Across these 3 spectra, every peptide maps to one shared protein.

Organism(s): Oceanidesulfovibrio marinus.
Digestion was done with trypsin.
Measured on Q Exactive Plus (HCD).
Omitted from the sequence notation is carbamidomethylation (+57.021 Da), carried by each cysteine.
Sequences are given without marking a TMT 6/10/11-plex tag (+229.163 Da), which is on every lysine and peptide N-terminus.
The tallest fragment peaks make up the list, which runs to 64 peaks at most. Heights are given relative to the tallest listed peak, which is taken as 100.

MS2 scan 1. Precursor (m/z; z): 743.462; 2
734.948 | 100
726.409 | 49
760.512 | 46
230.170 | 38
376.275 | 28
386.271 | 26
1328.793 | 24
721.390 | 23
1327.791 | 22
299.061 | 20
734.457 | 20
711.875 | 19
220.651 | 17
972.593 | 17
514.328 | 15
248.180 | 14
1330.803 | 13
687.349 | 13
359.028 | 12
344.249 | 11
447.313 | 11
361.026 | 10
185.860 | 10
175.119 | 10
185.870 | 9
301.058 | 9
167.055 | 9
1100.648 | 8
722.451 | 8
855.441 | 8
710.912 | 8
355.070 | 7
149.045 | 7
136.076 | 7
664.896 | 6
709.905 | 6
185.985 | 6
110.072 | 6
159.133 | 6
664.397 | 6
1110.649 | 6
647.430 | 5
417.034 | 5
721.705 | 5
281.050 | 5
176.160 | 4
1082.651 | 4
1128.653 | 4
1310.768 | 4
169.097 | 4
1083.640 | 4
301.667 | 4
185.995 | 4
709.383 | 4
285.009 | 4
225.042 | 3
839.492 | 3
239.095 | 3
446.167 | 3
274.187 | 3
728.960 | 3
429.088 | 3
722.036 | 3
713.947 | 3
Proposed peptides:
- RQPDISLAK (prob. 0.99)
Interpreted peaks:
734.948 | 100 parent-NH3^2
726.409 | 49 b4
760.512 | 46 y5
230.170 | 38 cleaved tag
376.275 | 28 y1
386.271 | 26 b1
1328.793 | 24 none
721.390 | 23 none
1327.791 | 22 none
299.061 | 20 none
734.457 | 20 parent-H2O^2
711.875 | 19 none
220.651 | 17 none
972.593 | 17 y7
514.328 | 15 b2
248.180 | 14 none
1330.803 | 13 none
687.349 | 13 none
359.028 | 12 none
344.249 | 11 none
447.313 | 11 y2
361.026 | 10 none
185.860 | 10 none
175.119 | 10 none
185.870 | 9 none
301.058 | 9 none
167.055 | 9 none
1100.648 | 8 y8
722.451 | 8 none
855.441 | 8 none
710.912 | 8 none
355.070 | 7 none
149.045 | 7 none
136.076 | 7 none
664.896 | 6 none
709.905 | 6 none
185.985 | 6 none
110.072 | 6 none
159.133 | 6 none
664.397 | 6 none
1110.649 | 6 b8
647.430 | 5 y4
417.034 | 5 none
721.705 | 5 none
281.050 | 5 none
176.160 | 4 none
1082.651 | 4 a8
1128.653 | 4 none
1310.768 | 4 none
169.097 | 4 none
1083.640 | 4 none
301.667 | 4 none
185.995 | 4 none
709.383 | 4 b4-NH3
285.009 | 4 none
225.042 | 3 none
839.492 | 3 b5
239.095 | 3 none
446.167 | 3 none
274.187 | 3 none
728.960 | 3 none
429.088 | 3 none
722.036 | 3 none
713.947 | 3 none

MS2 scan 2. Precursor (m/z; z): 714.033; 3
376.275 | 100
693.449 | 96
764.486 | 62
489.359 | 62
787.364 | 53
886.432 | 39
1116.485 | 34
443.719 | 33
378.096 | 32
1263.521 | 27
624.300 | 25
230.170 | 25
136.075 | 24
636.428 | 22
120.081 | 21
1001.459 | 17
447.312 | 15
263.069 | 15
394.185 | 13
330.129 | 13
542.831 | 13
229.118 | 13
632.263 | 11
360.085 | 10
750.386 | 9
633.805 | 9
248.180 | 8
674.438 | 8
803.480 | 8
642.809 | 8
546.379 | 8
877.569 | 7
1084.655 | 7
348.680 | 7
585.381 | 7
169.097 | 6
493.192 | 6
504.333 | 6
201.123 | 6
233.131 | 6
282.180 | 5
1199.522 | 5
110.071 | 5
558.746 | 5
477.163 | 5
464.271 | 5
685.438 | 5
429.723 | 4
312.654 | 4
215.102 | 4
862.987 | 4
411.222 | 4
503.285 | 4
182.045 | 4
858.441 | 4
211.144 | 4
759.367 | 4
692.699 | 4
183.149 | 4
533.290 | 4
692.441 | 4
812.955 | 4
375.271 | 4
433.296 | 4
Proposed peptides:
- SFCYVDDM(+15.99)IAGFIK (prob. 0.99)
Interpreted peaks:
376.275 | 100 y1
693.449 | 96 y4
764.486 | 62 y5
489.359 | 62 y2
787.364 | 53 b4
886.432 | 39 b5
1116.485 | 34 b7
443.719 | 33 none
378.096 | 32 int DDM(+15.99)
1263.521 | 27 b8
624.300 | 25 b3
230.170 | 25 cleaved tag
136.075 | 24 imm Y
636.428 | 22 y3
120.081 | 21 imm F
1001.459 | 17 b6
447.312 | 15 none
263.069 | 15 int DM(+15.99)
394.185 | 13 none
330.129 | 13 int VDD
542.831 | 13 none
229.118 | 13 none
632.263 | 11 none
360.085 | 10 none
750.386 | 9 y11-NH3^2
633.805 | 9 none
248.180 | 8 none
674.438 | 8 none
803.480 | 8 none
642.809 | 8 none
546.379 | 8 none
877.569 | 7 y6
1084.655 | 7 none
348.680 | 7 none
585.381 | 7 none
169.097 | 6 none
493.192 | 6 int YVDD
504.333 | 6 none
201.123 | 6 none
233.131 | 6 none
282.180 | 5 none
1199.522 | 5 b8-CH4SO
110.071 | 5 none
558.746 | 5 none
477.163 | 5 int VDDM(+15.99)
464.271 | 5 b2
685.438 | 5 none
429.723 | 4 none
312.654 | 4 none
215.102 | 4 int VD
862.987 | 4 none
411.222 | 4 none
503.285 | 4 none
182.045 | 4 none
858.441 | 4 a5
211.144 | 4 none
759.367 | 4 a4
692.699 | 4 parent-CH4SO^3
183.149 | 4 none
533.290 | 4 none
692.441 | 4 none
812.955 | 4 none
375.271 | 4 none
433.296 | 4 none

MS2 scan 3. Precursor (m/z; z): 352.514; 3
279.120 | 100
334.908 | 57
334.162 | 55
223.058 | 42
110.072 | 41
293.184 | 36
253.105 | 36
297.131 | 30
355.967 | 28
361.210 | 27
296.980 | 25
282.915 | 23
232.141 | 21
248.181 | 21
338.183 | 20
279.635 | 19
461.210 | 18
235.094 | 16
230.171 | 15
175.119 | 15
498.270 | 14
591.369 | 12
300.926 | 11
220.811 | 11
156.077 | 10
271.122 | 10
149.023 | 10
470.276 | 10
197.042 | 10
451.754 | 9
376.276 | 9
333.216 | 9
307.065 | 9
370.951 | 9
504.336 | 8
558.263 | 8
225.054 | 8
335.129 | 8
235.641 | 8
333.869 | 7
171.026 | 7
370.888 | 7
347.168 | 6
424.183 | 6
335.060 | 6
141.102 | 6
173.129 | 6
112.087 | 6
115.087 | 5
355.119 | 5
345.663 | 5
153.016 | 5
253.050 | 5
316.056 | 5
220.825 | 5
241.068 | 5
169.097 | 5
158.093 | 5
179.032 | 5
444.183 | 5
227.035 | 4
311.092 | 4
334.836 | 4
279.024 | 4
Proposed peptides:
- MHPNDGR (prob. 0.99)
Interpreted peaks:
279.120 | 100 none
334.908 | 57 none
334.162 | 55 none
223.058 | 42 none
110.072 | 41 imm H
293.184 | 36 none
253.105 | 36 none
297.131 | 30 none
355.967 | 28 none
361.210 | 27 b1
296.980 | 25 none
282.915 | 23 none
232.141 | 21 y2
248.181 | 21 none
338.183 | 20 none
279.635 | 19 y5^2
461.210 | 18 y4
235.094 | 16 none
230.171 | 15 cleaved tag
175.119 | 15 y1
498.270 | 14 b2
591.369 | 12 none
300.926 | 11 none
220.811 | 11 none
156.077 | 10 none
271.122 | 10 y5-NH3^2
149.023 | 10 none
470.276 | 10 a2
197.042 | 10 none
451.754 | 9 none
376.276 | 9 none
333.216 | 9 a1
307.065 | 9 none
370.951 | 9 none
504.336 | 8 none
558.263 | 8 y5
225.054 | 8 none
335.129 | 8 none
235.641 | 8 none
333.869 | 7 none
171.026 | 7 none
370.888 | 7 none
347.168 | 6 y3
424.183 | 6 none
335.060 | 6 none
141.102 | 6 none
173.129 | 6 none
112.087 | 6 imm R-NH3
115.087 | 5 none
355.119 | 5 none
345.663 | 5 none
153.016 | 5 none
253.050 | 5 none
316.056 | 5 none
220.825 | 5 none
241.068 | 5 none
169.097 | 5 none
158.093 | 5 y1-NH3
179.032 | 5 none
444.183 | 5 y4-NH3
227.035 | 4 none
311.092 | 4 none
334.836 | 4 none
279.024 | 4 none

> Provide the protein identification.
UDP-glucuronate decarboxylase (DQK91_06120, A0A6P1ZI53).

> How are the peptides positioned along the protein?
MHPNDGR (182-188), SFCYVDDMIAGFIK (214-227), RQPDISLAK (279-287).

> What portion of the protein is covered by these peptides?
Coverage 9% (30/336 residues).